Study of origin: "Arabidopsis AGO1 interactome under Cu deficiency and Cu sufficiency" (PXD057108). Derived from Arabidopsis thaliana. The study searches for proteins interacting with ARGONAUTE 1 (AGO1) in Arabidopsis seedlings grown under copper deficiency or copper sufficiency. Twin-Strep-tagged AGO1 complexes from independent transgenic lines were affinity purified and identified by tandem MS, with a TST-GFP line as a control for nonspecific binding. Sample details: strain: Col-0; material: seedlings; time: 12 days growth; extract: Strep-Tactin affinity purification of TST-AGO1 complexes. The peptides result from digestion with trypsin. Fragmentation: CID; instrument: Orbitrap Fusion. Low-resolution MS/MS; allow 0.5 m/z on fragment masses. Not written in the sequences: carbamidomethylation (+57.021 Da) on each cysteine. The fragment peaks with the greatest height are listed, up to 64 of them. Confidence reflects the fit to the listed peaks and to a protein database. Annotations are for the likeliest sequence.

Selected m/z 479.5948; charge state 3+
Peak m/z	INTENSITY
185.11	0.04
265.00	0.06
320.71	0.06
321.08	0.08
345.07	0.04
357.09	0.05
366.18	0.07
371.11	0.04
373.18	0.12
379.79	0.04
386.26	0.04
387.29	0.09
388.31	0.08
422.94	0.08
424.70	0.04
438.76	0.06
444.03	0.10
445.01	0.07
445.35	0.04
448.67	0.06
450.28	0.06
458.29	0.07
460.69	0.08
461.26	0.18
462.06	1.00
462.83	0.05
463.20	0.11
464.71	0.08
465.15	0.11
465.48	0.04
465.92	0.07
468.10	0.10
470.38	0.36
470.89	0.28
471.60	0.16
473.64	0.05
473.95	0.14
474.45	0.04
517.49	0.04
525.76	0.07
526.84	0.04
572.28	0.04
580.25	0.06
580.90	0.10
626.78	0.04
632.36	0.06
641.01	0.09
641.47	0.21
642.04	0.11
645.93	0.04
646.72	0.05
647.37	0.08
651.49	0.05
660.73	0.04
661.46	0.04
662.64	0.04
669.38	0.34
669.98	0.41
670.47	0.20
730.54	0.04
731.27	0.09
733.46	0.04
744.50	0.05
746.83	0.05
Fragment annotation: b_4 (387.29); b_5 (444.03); precursor-H2O+++ (473.95); b_6 (572.28); y_11++ (641.01); y_5 (651.49); y_12++ (669.38)
Candidate: VGDDGKTIEYLVK
ID confidence: 0.90
Also possible: none found
Formula: C64H105N15O22
Theoretical neutral mass: 1435.7559 Da
Matched intensity: 13%
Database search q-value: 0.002
Measured neutral mass: 1435.763 Da
Residues the ladder does not order: T7-I8, E9-K13